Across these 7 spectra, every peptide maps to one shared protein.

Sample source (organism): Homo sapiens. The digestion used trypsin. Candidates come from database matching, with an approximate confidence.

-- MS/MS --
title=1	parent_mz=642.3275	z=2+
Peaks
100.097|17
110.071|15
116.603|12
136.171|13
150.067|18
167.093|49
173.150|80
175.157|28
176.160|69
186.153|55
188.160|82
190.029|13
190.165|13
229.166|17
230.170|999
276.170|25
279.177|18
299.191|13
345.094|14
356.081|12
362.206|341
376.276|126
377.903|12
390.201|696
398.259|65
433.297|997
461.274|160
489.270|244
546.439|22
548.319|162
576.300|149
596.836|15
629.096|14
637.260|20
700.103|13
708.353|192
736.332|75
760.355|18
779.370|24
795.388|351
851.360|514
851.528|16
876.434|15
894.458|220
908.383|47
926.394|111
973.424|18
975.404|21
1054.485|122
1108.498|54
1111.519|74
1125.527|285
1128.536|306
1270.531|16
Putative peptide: [+229.1629]-C[+57.0215]VSC[+57.0215]DGK[+229.1629]
Probability correct: 0.99
Annotation:
| m/z | ion |
|---|---|
| 230.170 | whole tag |
| 362.206 | a(1) |
| 376.276 | y(1) |
| 390.201 | b(1) |
| 433.297 | y(2) |
| 461.274 | a(2) |
| 489.270 | b(2) |
| 548.319 | y(3) |
| 576.300 | b(3) |
| 708.353 | y(4) |
| 736.332 | b(4) |
| 795.388 | y(5) |
| 851.360 | b(5) |
| 894.458 | y(6) |
| 908.383 | b(6) |

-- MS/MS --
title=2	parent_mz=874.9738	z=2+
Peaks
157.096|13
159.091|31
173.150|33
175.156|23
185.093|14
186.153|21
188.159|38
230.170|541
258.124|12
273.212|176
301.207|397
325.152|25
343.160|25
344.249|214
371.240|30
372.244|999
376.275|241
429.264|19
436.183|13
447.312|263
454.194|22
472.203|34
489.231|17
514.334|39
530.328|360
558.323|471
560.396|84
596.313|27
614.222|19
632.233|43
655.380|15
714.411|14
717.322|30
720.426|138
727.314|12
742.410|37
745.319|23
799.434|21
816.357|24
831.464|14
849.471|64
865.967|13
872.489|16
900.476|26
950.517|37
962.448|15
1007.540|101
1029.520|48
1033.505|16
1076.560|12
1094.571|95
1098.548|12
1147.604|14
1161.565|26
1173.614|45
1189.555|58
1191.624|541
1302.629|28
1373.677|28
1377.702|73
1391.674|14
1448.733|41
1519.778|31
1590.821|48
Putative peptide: [+229.1629]-AAWPSGTEC[+57.0215]IAK[+229.1629]
Probability correct: 0.99
Annotation:
| m/z | ion |
|---|---|
| 157.096 | int(PS-CO) |
| 159.091 | W immonium |
| 185.093 | int(PS) |
| 230.170 | whole tag |
| 258.124 | int(AW) |
| 273.212 | a(1) |
| 301.207 | b(1) |
| 343.160 | int(PSGT) |
| 344.249 | a(2) |
| 372.244 | b(2) |
| 376.275 | y(1) |
| 447.312 | y(2) |
| 472.203 | int(PSGTE) |
| 530.328 | a(3) |
| 558.323 | b(3) |
| 560.396 | y(3) |
| 596.313 | y(9)++ |
| 632.233 | int(PSGTEC[+57.0215]) |
| 655.380 | b(4) |
| 714.411 | a(5) |
| 720.426 | y(4) |
| 742.410 | b(5) |
| 799.434 | b(6) |
| 831.464 | y(5)-H2O |
| 849.471 | y(5) |
| 865.967 | precursor-H2O++ |
| 900.476 | b(7) |
| 950.517 | y(6) |
| 1007.540 | y(7) |
| 1029.520 | b(8) |
| 1076.560 | y(8)-H2O |
| 1094.571 | y(8) |
| 1173.614 | y(9)-H2O |
| 1189.555 | b(9) |
| 1191.624 | y(9) |
| 1302.629 | b(10) |
| 1373.677 | b(11) |
| 1377.702 | y(10) |
| 1448.733 | y(11) |

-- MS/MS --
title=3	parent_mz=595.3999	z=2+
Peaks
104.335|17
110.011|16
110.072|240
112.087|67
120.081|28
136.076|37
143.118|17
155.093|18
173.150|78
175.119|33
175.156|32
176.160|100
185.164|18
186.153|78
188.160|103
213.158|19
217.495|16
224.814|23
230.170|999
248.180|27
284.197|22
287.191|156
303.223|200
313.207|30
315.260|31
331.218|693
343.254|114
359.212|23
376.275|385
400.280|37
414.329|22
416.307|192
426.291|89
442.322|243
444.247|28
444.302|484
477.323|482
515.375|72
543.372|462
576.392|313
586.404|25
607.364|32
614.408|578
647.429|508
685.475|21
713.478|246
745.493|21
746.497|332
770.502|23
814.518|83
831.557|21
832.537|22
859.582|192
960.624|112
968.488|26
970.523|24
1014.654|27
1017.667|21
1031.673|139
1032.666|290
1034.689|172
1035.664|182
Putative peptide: [+229.1629]-TIVAVTK[+229.1629]
Probability correct: 0.99
Annotation:
| m/z | ion |
|---|---|
| 185.164 | int(IV-CO) |
| 213.158 | int(IV) |
| 230.170 | whole tag |
| 284.197 | int(IVA) |
| 303.223 | a(1) |
| 331.218 | b(1) |
| 376.275 | y(1) |
| 416.307 | a(2) |
| 426.291 | b(2)-H2O |
| 444.302 | b(2) |
| 477.323 | y(2) |
| 515.375 | a(3) |
| 543.372 | b(3) |
| 576.392 | y(3) |
| 614.408 | b(4) |
| 647.429 | y(4) |
| 713.478 | b(5) |
| 746.497 | y(5) |
| 814.518 | b(6) |
| 859.582 | y(6) |

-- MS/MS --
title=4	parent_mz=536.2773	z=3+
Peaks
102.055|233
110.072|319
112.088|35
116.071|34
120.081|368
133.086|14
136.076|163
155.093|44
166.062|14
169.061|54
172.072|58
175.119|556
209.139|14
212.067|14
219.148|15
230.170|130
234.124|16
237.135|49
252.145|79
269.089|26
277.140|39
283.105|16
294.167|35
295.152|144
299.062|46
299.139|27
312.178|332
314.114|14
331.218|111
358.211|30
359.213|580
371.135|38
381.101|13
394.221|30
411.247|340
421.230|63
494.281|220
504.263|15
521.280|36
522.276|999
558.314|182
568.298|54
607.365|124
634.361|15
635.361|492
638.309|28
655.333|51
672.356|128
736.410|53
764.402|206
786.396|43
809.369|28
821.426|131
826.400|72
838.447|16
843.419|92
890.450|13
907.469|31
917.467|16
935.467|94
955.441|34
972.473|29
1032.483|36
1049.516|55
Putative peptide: [+229.1629]-EYLEGNNFVHR
Probability correct: 0.99
Annotation:
| m/z | ion |
|---|---|
| 102.055 | E immonium |
| 110.072 | H immonium |
| 112.088 | R-NH3 immonium |
| 120.081 | F immonium |
| 136.076 | Y immonium |
| 172.072 | int(GN) |
| 175.119 | y(1) |
| 209.139 | int(VH-CO) |
| 230.170 | whole tag |
| 237.135 | int(VH) |
| 294.167 | y(2)-H2O |
| 295.152 | y(2)-NH3 |
| 312.178 | y(2) |
| 331.218 | a(1) |
| 359.213 | b(1) |
| 394.221 | y(3)-NH3 |
| 411.247 | y(3) |
| 494.281 | a(2) |
| 504.263 | b(2)-H2O |
| 522.276 | b(2) |
| 558.314 | y(4) |
| 607.365 | a(3) |
| 635.361 | b(3) |
| 655.333 | y(5)-NH3 |
| 672.356 | y(5) |
| 736.410 | a(4) |
| 764.402 | b(4) |
| 786.396 | y(6) |
| 821.426 | b(5) |
| 826.400 | y(7)-NH3 |
| 843.419 | y(7) |
| 907.469 | a(6) |
| 935.467 | b(6) |
| 955.441 | y(8)-NH3 |
| 972.473 | y(8) |
| 1032.483 | b(7)-NH3 |
| 1049.516 | b(7) |

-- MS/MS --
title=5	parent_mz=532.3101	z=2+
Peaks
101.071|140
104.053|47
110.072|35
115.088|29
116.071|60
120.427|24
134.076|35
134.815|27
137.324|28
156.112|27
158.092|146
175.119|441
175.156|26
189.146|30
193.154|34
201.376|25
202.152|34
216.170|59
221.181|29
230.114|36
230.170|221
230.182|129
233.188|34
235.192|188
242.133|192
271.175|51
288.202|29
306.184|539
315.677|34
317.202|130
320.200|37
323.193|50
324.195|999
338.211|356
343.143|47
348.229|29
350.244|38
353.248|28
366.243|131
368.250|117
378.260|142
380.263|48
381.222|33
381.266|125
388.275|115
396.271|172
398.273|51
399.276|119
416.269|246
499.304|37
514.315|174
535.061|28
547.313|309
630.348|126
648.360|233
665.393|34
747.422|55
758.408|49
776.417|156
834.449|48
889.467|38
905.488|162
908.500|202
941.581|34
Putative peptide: [+229.1629]-SVMTQLR
Probability correct: 0.98
Annotation:
| m/z | ion |
|---|---|
| 101.071 | Q immonium |
| 104.053 | M immonium |
| 158.092 | y(1)-NH3 |
| 175.119 | y(1) |
| 230.170 | whole tag |
| 271.175 | y(2)-NH3 |
| 288.202 | y(2) |
| 315.677 | y(5)-H2O++ |
| 317.202 | b(1) |
| 388.275 | a(2) |
| 416.269 | b(2) |
| 499.304 | y(4)-H2O |
| 547.313 | b(3) |
| 630.348 | b(4)-H2O |
| 648.360 | b(4) |
| 747.422 | y(6) |
| 758.408 | b(5)-H2O |
| 776.417 | b(5) |

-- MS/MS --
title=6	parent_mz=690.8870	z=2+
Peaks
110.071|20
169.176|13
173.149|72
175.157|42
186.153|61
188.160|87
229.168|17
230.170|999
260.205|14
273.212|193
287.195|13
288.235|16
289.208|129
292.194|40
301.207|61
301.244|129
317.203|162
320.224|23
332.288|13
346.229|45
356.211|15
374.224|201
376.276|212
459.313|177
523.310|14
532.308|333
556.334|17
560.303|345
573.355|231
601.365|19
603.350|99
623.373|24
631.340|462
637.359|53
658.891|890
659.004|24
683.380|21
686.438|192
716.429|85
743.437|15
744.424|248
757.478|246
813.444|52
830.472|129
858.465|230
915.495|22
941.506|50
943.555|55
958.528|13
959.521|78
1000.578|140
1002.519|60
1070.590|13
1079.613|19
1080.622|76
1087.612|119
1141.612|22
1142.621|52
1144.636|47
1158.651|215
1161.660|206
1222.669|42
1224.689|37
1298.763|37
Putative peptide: [+229.1629]-SGWALNM[+15.9949]K[+229.1629]
Probability correct: 0.99
Annotation:
| m/z | ion |
|---|---|
| 230.170 | whole tag |
| 289.208 | a(1) |
| 317.203 | b(1) |
| 346.229 | a(2) |
| 356.211 | b(2)-H2O |
| 374.224 | b(2) |
| 376.276 | y(1) |
| 459.313 | y(2)-CH4SO |
| 523.310 | y(2) |
| 532.308 | a(3) |
| 560.303 | b(3) |
| 573.355 | y(3)-CH4SO |
| 603.350 | a(4) |
| 631.340 | b(4) |
| 637.359 | y(3) |
| 658.891 | precursor-CH4SO++ |
| 686.438 | y(4)-CH4SO |
| 716.429 | a(5) |
| 744.424 | b(5) |
| 757.478 | y(5)-CH4SO |
| 830.472 | a(6) |
| 858.465 | b(6) |
| 941.506 | b(7)-CH4SO |
| 943.555 | y(6)-CH4SO |
| 1000.578 | y(7)-CH4SO |

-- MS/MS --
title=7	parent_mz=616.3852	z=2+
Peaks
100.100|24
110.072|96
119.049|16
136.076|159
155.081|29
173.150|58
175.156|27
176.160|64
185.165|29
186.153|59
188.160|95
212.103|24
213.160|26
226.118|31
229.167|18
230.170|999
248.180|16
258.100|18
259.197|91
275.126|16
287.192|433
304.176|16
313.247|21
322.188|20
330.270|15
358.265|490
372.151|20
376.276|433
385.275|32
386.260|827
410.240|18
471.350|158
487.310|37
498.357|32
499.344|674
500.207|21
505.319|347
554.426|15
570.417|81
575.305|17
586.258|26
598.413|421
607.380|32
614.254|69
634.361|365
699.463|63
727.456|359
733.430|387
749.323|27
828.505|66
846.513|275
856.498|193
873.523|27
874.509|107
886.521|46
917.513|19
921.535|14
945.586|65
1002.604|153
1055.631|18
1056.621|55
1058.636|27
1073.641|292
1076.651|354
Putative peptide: [+229.1629]-GVIVEEK[+229.1629]
Probability correct: 0.99
Annotation:
| m/z | ion |
|---|---|
| 185.165 | int(VI-CO) |
| 213.160 | int(VI) |
| 230.170 | whole tag |
| 259.197 | a(1) |
| 287.192 | b(1) |
| 358.265 | a(2) |
| 376.276 | y(1) |
| 386.260 | b(2) |
| 471.350 | a(3) |
| 487.310 | y(2)-H2O |
| 499.344 | b(3) |
| 505.319 | y(2) |
| 570.417 | a(4) |
| 598.413 | b(4) |
| 607.380 | precursor-H2O++ |
| 634.361 | y(3) |
| 699.463 | a(5) |
| 727.456 | b(5) |
| 733.430 | y(4) |
| 828.505 | y(5)-H2O |
| 846.513 | y(5) |
| 856.498 | b(6) |
| 945.586 | y(6) |

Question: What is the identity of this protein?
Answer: Tyrosine-protein kinase CSK (CSK, P41240).

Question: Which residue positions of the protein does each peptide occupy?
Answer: AAWPSGTECIAK (6-17), TIVAVTK (37-43), CVSCDGK (119-125), SGWALNMK (186-193), SVMTQLR (238-244), GVIVEEK (253-259), EYLEGNNFVHR (303-313).

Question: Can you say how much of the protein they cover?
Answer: A total of 59 of 450 residues (13%).